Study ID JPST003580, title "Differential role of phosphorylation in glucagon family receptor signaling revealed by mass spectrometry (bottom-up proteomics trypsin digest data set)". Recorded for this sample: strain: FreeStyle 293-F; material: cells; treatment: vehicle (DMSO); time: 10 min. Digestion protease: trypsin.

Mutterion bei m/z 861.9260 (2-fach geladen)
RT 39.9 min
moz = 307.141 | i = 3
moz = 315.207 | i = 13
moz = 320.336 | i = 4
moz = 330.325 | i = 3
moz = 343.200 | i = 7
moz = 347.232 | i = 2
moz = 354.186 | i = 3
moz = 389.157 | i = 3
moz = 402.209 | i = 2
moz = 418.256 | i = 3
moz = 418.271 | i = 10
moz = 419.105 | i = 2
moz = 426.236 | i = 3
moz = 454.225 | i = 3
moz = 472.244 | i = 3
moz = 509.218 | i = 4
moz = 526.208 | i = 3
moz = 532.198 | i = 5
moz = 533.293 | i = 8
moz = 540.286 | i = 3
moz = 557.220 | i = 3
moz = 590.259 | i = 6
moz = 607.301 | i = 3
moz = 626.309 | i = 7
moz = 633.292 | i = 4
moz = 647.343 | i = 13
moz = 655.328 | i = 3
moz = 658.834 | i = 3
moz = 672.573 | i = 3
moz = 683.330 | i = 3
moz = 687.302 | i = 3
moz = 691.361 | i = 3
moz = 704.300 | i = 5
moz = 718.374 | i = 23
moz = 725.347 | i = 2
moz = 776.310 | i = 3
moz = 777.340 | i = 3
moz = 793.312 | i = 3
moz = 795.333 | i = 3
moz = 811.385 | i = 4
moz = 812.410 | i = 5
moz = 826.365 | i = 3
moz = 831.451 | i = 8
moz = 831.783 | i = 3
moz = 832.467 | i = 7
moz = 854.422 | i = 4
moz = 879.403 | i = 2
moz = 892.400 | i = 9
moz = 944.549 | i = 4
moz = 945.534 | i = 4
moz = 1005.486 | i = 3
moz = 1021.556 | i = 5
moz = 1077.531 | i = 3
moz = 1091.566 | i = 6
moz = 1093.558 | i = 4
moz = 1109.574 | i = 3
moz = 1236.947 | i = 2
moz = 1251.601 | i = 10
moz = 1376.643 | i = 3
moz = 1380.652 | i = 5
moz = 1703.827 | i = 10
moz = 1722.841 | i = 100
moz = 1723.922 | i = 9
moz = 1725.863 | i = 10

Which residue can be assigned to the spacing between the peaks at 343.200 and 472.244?
Measured gap 129.044 versus residue mass 129.043: a match to glutamate (E).

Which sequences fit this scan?
VSGVEC(+57.02)M(+15.99)IIANDATVK [0.99]

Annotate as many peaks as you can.
347.23,y3 +TVK
418.27,y4 +A
533.29,y5 +D
647.34,y6 +N
718.37,y7 +A
831.45,y8 +I
944.55,y9 +I
1091.57,y10 +M(+15.99)
1251.60,y11 +C(+57.02)
626.31,y11^2
1380.65,y12 +E
812.41,y15^2 +SGV
343.20,b4
472.24,b5 +E
892.40,b8 +C(+57.02)M(+15.99)I
1005.49,b9 +I
1376.64,b13
454.23,b5-18
315.21,a4

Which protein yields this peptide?
Methylcrotonoyl-CoA carboxylase beta chain, mitochondrial (MCCC2, Q9HCC0), residues 126 to 141.

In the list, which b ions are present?
b4, b5, b8, b9 and b13.